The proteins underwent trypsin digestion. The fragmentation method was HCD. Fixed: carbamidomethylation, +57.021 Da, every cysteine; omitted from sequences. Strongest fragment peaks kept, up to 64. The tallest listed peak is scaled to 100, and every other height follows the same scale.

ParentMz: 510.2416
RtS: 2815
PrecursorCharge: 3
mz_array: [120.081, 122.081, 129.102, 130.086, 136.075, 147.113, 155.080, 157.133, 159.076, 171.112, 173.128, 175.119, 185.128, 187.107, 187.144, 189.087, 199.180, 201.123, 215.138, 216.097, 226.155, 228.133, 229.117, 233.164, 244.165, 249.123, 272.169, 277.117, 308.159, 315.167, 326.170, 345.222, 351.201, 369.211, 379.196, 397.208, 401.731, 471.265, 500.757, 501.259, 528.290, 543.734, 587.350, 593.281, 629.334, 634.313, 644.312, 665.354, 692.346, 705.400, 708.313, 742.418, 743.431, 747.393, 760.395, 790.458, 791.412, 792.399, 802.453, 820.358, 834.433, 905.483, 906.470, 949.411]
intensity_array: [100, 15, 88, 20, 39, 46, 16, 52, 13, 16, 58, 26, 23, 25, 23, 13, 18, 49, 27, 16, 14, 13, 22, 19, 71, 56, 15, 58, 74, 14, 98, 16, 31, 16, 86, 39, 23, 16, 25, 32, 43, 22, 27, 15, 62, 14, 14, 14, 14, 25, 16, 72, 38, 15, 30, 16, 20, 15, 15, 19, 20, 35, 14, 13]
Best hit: LTEVHEGLGDDSEK
Estimated confidence: probable
Runners-up: -
Calculated monoisotopic mass: 1527.7053 Da; Mass error: -1.5 ppm; Intensity explained: 19%
Annotation: y1 (147.113) | y8 (820.358) | y9 (949.411) | y10^2 (543.734) | y11^2 (593.281) | y13^2 (708.313) | b2 (215.138) | y1-H2O (129.102) | y1-NH3 (130.086) | b3-H2O (326.170) | a2 (187.144)